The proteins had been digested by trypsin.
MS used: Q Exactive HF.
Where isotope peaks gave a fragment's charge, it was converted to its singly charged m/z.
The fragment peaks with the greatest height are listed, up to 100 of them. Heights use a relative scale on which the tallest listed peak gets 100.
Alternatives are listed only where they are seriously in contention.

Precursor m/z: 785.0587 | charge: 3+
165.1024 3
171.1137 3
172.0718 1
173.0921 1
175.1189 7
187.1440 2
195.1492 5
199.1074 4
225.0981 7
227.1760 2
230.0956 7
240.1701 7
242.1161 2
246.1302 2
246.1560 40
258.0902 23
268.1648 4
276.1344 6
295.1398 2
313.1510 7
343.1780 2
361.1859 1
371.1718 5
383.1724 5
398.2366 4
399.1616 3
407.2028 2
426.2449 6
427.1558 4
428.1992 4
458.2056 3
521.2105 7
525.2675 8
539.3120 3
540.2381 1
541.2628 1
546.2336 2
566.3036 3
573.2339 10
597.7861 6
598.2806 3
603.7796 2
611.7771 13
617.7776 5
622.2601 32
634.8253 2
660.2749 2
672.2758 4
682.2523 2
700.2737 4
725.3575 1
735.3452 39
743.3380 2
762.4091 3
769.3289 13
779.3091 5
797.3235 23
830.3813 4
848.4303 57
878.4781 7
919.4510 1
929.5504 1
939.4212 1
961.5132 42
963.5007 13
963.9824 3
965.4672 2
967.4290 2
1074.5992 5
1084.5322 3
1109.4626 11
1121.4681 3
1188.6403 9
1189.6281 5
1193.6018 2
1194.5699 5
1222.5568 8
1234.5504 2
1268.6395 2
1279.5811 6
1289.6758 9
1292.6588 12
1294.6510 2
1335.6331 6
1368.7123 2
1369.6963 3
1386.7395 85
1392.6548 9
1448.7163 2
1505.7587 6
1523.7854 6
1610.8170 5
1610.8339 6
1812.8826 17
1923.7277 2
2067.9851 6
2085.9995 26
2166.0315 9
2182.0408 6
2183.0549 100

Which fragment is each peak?
y1 +R at 175.1189, y2 +A at 246.1560, y3 +D at 361.1859, y4 +C(+57.02) at 521.2105, y5 +T at 622.2601, y6 +L at 735.3452, y7 +L at 848.4303, y8 +I at 961.5132, y9 +I at 1074.5992, y10 +N at 1188.6403, y11 +T at 1289.6758, y12 +P at 1386.7395, y13 +H at 1523.7854, y13 2+ at 762.4091, y14 +S at 1610.8339, y16 +SD at 1812.8826, y17 2+ +I at 963.5007, y18 +C(+57.02) at 2085.9995, y19 +P at 2183.0549, b1 +(+57.02)-I at 171.1137, b2 +P at 268.1648, b3 +C(+57.02) at 428.1992, b6 +ISD at 743.3380, b7 +S at 830.3813, b8 +H at 967.4290, b11 +PTN at 1279.5811, b12 +I at 1392.6548, b13 +I at 1505.7587, y3-H2O at 343.1780, y12-H2O at 1368.7123, y12-NH3 at 1369.6963, y18-H2O at 2067.9851, y19-NH3 at 2166.0315, a2 at 240.1701, internal PT at 199.1074, internal SH at 225.0981, internal II at 227.1760, internal PC(+57.02)-CO at 230.0956, internal PC(+57.02) at 258.0902, internal PTN-H2O at 295.1398, internal PTN at 313.1510, internal PC(+57.02)I at 371.1718, internal SDSH at 427.1558, internal PC(+57.02)IS at 458.2056, internal PC(+57.02)ISD at 573.2339

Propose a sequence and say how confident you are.
(+57.02)-IPC(+57.02)ISDSHPTNIILLTC(+57.02)DAR
Probability correct: 90%
Alternatives: -